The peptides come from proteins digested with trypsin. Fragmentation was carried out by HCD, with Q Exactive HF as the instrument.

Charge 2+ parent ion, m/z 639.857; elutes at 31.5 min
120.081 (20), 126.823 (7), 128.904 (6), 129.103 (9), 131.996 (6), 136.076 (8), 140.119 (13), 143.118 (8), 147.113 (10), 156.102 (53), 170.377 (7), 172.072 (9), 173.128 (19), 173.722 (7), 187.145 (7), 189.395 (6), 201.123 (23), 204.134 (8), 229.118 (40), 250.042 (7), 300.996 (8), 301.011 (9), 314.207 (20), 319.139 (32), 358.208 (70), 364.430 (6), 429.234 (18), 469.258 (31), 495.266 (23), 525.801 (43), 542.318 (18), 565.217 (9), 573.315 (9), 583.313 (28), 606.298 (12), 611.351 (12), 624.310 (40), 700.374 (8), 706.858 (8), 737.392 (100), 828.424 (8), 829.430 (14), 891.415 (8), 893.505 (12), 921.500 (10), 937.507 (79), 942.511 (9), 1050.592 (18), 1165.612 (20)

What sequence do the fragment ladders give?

The precursor's neutral mass is 1277.699 Da, given m/z 639.857 and charge 2+.

y ladder from the C-terminus, baseline water + proton = 19.018:
y1 147.113: +128.095 = K
y2 204.134: +57.021 = G
y4 358.208: +154.074 = possibly G + P
y5 495.266: +137.058 = H
y6 624.310: +129.044 = E
y7 737.392: +113.082 = L/I
y(n) 937.507: +200.115 = possibly L/I + S, or T + V
y(n) 1050.592: +113.085 = L/I
y(n) 1165.612: +115.020 = D
Difference between MH+ and the last y ion: 113.09 = L/I

In the b series, reading runs from the N-terminus and begins at a proton (1.007):
b2 229.118: +228.111 = possibly D + L/I, or E + V, or M + P
b(n) 542.318: +313.200 = an unread stretch
b(n) 921.500: +379.182 = an unread stretch

These singly charged ions give only part of the sequence: LDL(200.115 Da)LEH(154.074 Da)GK. L is written for L/I.

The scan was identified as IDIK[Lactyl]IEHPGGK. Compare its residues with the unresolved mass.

200.115: K[Lactyl], 200.116 by calculation
154.074: PG, 154.074 by calculation
The whole peptide comes to 1277.698 Da, against 1277.699 measured.

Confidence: fairly high
Fragment assignments:
y7: 737.392
y8: 937.507
y4: 358.208
y9++: 525.801
b2: 229.118
y6: 624.310
y8++: 469.258
y10++: 583.313
a2: 201.123
y5: 495.266
y10: 1165.612
a3: 314.207
y9: 1050.592
internal DIK[Lactyl]: 429.234
b4: 542.318
a7: 893.505
y6-H2O: 606.298
y1: 147.113
b7: 921.500
y1-H2O: 129.103
y2: 204.134